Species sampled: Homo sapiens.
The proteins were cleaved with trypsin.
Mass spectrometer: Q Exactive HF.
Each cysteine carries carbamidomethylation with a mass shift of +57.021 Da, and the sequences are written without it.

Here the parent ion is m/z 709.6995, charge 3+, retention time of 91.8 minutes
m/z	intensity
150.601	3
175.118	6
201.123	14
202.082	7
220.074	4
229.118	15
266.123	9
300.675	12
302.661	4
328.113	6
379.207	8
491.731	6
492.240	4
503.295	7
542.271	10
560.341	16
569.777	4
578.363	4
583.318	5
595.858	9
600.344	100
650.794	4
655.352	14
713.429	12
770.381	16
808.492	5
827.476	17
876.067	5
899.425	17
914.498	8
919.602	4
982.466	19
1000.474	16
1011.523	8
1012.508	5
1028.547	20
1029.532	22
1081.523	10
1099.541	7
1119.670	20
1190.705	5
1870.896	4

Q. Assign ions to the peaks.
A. 175.118 = y1 +R, 503.295 = y4 +TNL, 600.344 = y5 +P, 300.675 = y5^2+, 713.429 = y6 +I, 827.476 = y7 +N, 914.498 = y8 +S, 1028.547 = y9 +N, 266.123 = b2 +HQ, 379.207 = b3 +L, 542.271 = b4 +Y, 655.352 = b5 +I, 770.381 = b6 +D, 899.425 = b7 +E, 1000.474 = b8 +T, 1099.541 = b9 +V, 583.318 = y5-17, 1011.523 = y9-17, 982.466 = b8-18, 491.731 = b8-18^2+, 1081.523 = b9-18, 201.123 = int TV, 202.082 = int NS, 229.118 = int ID

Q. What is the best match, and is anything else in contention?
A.
- HQLYIDETVNSNIPTNLR, probability 99%

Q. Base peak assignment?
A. m/z 600.344 is identified as y5, representing the last 5 residues (PTNLR), charge 1+.

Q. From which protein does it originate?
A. Fibrinogen beta chain (FGB, P02675), residues 179 to 196.

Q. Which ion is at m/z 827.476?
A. The peak at m/z 827.476 comes from y7, that is, the last 7 residues (NIPTNLR), charge 1+.